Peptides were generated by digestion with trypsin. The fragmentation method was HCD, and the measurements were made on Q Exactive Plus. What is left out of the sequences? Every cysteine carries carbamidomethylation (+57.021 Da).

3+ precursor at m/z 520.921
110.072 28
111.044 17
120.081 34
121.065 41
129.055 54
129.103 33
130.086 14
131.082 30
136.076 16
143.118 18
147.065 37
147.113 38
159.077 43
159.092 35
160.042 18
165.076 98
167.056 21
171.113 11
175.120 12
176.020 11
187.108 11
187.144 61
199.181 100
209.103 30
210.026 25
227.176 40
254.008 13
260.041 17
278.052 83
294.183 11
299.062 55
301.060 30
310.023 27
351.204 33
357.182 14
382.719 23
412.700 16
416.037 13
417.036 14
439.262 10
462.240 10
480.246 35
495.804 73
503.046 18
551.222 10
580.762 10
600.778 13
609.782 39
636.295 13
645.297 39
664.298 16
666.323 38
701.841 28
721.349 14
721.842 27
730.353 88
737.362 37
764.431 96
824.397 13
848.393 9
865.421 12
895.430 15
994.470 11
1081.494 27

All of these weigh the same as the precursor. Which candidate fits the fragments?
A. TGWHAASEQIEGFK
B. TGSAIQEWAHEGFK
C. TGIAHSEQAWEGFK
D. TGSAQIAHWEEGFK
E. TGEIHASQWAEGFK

Option C: TGIAHSEQAWEGFK. Count of matched b and y ions: 8 for A, 8 for B, 17 for C, 8 for D and 12 for E.

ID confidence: 99%
Ion assignments: imm H 110.072, imm F 120.081, y_1-H2O 129.103, y_1-NH3 130.086, a_2 131.082, y_1 147.113, b_2 159.077, imm W 159.092, y_2 294.183, y_3 351.204, b_8++ 412.700, b_5-H2O 462.240, y_4 480.246, y_10-H2O++ 600.778, y_10++ 609.782, y_11-H2O++ 636.295, y_11++ 645.297, y_5 666.323, y_12++ 701.841, y_13-H2O++ 721.349, y_13-NH3++ 721.842, y_13++ 730.353, y_6 737.362, b_8 824.397, y_7-NH3 848.393, y_7 865.421, b_9 895.430, y_8 994.470, b_10 1081.494